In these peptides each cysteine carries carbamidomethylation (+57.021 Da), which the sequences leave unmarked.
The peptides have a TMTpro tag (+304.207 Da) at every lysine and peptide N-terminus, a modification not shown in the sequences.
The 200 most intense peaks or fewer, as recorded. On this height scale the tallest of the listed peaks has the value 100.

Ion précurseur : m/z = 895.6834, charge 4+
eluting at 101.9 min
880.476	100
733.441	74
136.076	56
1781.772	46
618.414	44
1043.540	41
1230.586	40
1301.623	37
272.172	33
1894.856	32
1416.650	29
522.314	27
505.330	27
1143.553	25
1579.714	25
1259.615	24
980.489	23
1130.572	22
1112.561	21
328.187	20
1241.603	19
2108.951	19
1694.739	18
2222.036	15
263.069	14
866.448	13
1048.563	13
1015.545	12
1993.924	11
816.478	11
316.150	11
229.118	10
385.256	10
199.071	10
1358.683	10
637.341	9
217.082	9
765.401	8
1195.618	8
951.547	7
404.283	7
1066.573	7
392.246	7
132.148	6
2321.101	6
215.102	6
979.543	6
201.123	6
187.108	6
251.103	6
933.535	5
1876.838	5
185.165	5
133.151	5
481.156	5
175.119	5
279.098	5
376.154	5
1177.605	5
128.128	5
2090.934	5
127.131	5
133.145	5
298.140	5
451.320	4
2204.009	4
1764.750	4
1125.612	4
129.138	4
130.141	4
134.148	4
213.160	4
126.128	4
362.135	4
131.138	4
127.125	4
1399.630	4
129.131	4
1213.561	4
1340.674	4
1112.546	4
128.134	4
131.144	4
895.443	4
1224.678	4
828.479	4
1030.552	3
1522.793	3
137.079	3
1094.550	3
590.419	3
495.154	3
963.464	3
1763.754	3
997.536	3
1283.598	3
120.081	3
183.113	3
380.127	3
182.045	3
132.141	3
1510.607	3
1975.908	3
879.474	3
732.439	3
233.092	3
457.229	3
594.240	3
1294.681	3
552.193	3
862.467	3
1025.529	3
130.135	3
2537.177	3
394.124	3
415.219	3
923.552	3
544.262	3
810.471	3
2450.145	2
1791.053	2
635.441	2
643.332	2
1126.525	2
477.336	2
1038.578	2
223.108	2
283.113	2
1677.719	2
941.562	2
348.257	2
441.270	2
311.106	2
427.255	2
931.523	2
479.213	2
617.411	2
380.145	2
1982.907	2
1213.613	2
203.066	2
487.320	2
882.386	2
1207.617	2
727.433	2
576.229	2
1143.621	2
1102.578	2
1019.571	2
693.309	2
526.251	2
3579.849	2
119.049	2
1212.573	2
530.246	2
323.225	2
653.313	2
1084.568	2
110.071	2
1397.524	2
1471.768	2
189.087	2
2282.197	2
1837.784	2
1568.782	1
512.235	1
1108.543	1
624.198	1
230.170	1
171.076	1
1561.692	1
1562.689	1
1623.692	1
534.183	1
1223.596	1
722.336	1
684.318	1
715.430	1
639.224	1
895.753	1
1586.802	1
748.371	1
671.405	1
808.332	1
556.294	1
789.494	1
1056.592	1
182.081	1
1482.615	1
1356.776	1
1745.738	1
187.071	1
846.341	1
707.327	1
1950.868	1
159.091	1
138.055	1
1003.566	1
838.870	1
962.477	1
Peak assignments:
m/z 175.119: y1 +R
m/z 272.172: y2 +P
m/z 385.256: y3 +L
m/z 522.314: y4 +H
m/z 637.341: y5 +D
m/z 765.401: y6 +Q
m/z 866.448: y7 +T
m/z 980.489: y8 +N
m/z 1143.553: y9 +Y
m/z 1230.586: y10 +S
m/z 1301.623: y11 +A
m/z 1416.650: y12 +D
m/z 1579.714: y13 +Y
m/z 1694.739: y14 +D
m/z 1781.772: y15 +S
m/z 1894.856: y16 +L
m/z 1993.924: y17 +V
m/z 2108.951: y18 +D
m/z 2222.036: y19 +L
m/z 2321.101: y20 +V
m/z 2450.145: y21 +E
m/z 2537.177: y22 +S
m/z 392.246: b1 +S
m/z 505.330: b2 +L
m/z 618.414: b3 +I
m/z 733.441: b4 +D
m/z 880.476: b5 +M(+15.99)
m/z 1043.540: b6 +Y
m/z 1130.572: b7 +S
m/z 1259.615: b8 +E
m/z 1358.683: b9 +V
m/z 1471.768: b10 +L
m/z 1586.802: b11 +D
m/z 748.371: y6-NH3
m/z 962.477: y8-H2O
m/z 963.464: y8-NH3
m/z 1126.525: y9-NH3
m/z 1212.573: y10-H2O
m/z 1213.561: y10-NH3
m/z 1399.630: y12-NH3
m/z 1561.692: y13-H2O
m/z 1677.719: y14-NH3
m/z 838.870: y14-H2O²⁺
m/z 1763.754: y15-H2O
m/z 1764.750: y15-NH3
m/z 882.386: y15-H2O²⁺
m/z 1876.838: y16-H2O
m/z 1975.908: y17-H2O
m/z 2090.934: y18-H2O
m/z 2204.009: y19-H2O
m/z 487.320: b2-H2O
m/z 715.430: b4-H2O
m/z 816.478: b5-CH4SO
m/z 862.467: b5-H2O
m/z 979.543: b6-CH4SO
m/z 1025.529: b6-H2O
m/z 1066.573: b7-CH4SO
m/z 1112.561: b7-H2O
m/z 1195.618: b8-CH4SO
m/z 1241.603: b8-H2O
m/z 1294.681: b9-CH4SO
m/z 1340.674: b9-H2O
m/z 1522.793: b11-CH4SO
m/z 1568.782: b11-H2O
m/z 477.336: a2
m/z 590.419: a3
m/z 1015.545: a6
m/z 1102.578: a7
m/z 183.113: internal-LS-H2O
m/z 185.165: internal-VL-CO
m/z 187.071: internal-DA
m/z 187.108: internal-DV-CO
m/z 189.087: internal-SE-CO
m/z 199.071: internal-SE-H2O
m/z 201.123: internal-LS
m/z 203.066: internal-SD
m/z 213.160: internal-VL
m/z 215.102: internal-DV
m/z 217.082: internal-SE
m/z 223.108: internal-YS-CO
m/z 229.118: internal-ID
m/z 233.092: internal-YS-H2O
m/z 251.103: internal-YS
m/z 263.069: internal-DM(+15.99)
m/z 279.098: internal-DY
m/z 283.113: internal-M(+15.99)Y-CO
m/z 298.140: internal-SEV-H2O
m/z 311.106: internal-M(+15.99)Y
m/z 316.150: internal-SEV
m/z 328.187: internal-VLD
m/z 362.135: internal-YSE-H2O
m/z 376.154: internal-IDM(+15.99)
m/z 380.145: internal-YSE
m/z 394.124: internal-DYD
m/z 415.219: internal-DVLS
m/z 427.255: internal-VLDV
m/z 441.270: internal-LDVL
m/z 457.229: internal-EVLD
m/z 479.213: internal-YSEV
m/z 481.156: internal-SDYD
m/z 110.071: imm H
m/z 136.076: imm Y
m/z 126.128: tag reporter
m/z 127.125: tag reporter
m/z 127.131: tag reporter
m/z 128.128: tag reporter
m/z 128.134: tag reporter
m/z 129.131: tag reporter
m/z 129.138: tag reporter
m/z 130.135: tag reporter
m/z 130.141: tag reporter
m/z 131.138: tag reporter
m/z 131.144: tag reporter
m/z 132.141: tag reporter
m/z 132.148: tag reporter
m/z 133.145: tag reporter
m/z 133.151: tag reporter
m/z 134.148: tag reporter
m/z 137.079: imm Y+i
m/z 1562.689: y13-H2O+i
Sequences that fit: {"SLIDM(+15.99)YSEVLDVLSDYDASYNTQDHLPR": "99%"}
Modifications: oxidation on M5
Molecular formula: C150[13C]7H240N36[15N]2O55S
Theoretical neutral mass: 3578.7047 Da
Explained intensity: 87%
Protein's organism: Rattus norvegicus

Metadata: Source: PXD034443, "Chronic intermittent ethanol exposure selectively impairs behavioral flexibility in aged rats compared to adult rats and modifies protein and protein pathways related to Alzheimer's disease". The sample was sourced from Rattus norvegicus. Sample details: material: hippocampus; time: young adult (8 weeks old at start); tmt mix: ethanol gavage and water gavage rats; fraction: 21. Proteolysis was carried out with trypsin. Mass spectrometer used: Q Exactive HF.